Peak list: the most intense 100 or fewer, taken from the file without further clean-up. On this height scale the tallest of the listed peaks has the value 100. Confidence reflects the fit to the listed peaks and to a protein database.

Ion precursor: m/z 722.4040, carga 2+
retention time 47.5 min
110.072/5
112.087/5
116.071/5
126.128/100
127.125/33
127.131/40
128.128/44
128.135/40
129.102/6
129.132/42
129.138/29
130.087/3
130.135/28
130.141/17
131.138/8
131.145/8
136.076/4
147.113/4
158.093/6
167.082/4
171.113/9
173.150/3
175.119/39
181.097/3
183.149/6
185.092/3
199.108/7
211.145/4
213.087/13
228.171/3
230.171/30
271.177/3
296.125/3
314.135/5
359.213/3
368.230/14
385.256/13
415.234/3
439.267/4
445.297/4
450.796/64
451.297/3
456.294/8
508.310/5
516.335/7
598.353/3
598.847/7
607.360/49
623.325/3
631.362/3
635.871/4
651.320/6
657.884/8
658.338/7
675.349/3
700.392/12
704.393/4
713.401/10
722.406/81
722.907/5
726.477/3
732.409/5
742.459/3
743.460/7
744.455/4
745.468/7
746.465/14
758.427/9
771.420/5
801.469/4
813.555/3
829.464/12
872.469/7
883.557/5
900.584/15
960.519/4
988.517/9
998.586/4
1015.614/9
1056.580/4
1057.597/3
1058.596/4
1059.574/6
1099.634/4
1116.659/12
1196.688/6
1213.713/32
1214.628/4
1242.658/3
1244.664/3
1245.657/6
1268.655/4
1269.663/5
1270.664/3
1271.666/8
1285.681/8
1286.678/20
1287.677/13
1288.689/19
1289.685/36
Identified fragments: 112.087 [imm. R-NH3] | 126.128 [reporter] | 127.125 [reporter] | 127.131 [reporter] | 128.128 [reporter] | 128.135 [reporter] | 129.132 [reporter] | 129.138 [reporter] | 130.135 [reporter] | 130.141 [reporter] | 131.138 [reporter] | 131.145 [reporter] | 158.093 [y1-NH3] | 171.113 [int(TP-CO)] | 175.119 [y1] | 181.097 [int(TP-H2O)] | 183.149 [int(PL-CO)] | 199.108 [int(TP)] | 211.145 [int(PL)] | 213.087 [b2-H2O] | 230.171 [cleaved tag] | 271.177 [y2-NH3] | 296.125 [int(PTD-H2O)] | 314.135 [int(PTD)] | 368.230 [y3-NH3] | 385.256 [y3] | 439.267 [y4-NH3] | 445.297 [int(SK(+229.16))] | 450.796 [y6^2+] | 451.297 [y6^2+ 13C] | 456.294 [y4] | 508.310 [y7^2+] | 516.335 [int(SK(+229.16)A)] | 598.353 [y9-H2O^2+] | 598.847 [y9-NH3^2+] | 607.360 [y9^2+] | 631.362 [int(DSK(+229.16)A)] | 657.884 [y10^2+] | 713.401 [prec-H2O^2+] | 722.406 [prec^2+] | 722.907 [prec^2+ 13C] | 758.427 [int(PTDSK(+229.16))] | 813.555 [y5] | 829.464 [int(PTDSK(+229.16)A)] | 883.557 [y6-NH3] | 900.584 [y6] | 960.519 [a7] | 988.517 [b7] | 998.586 [y7-NH3] | 1015.614 [y7] | 1099.634 [y8-NH3] | 1116.659 [y8] | 1196.688 [y9-NH3] | 1213.713 [y9]
Top hit: (+42.01)-STPTDSK(+229.16)APLR (0.99)
Modifications: acetylation on the N-terminus and a TMT 6/10/11-plex tag on K7 | Calculated mass: 1442.7932 Da | Precursor error: +0.2 ppm | Share of listed intensity explained: 76% | Bonds covered: 9 of 10 | Order taken from the database: P9-L10

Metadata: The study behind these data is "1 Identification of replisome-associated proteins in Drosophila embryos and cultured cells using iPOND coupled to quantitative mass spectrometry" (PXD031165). organism=Drosophila melanogaster. Conditions of this sample: extract: iPOND streptavidin pull-down of EdU-labelled nascent chromatin; multiplexed conditions: EdU pulse and thymidine chase replicates. Digestion enzyme: trypsin. Fragmentation by HCD.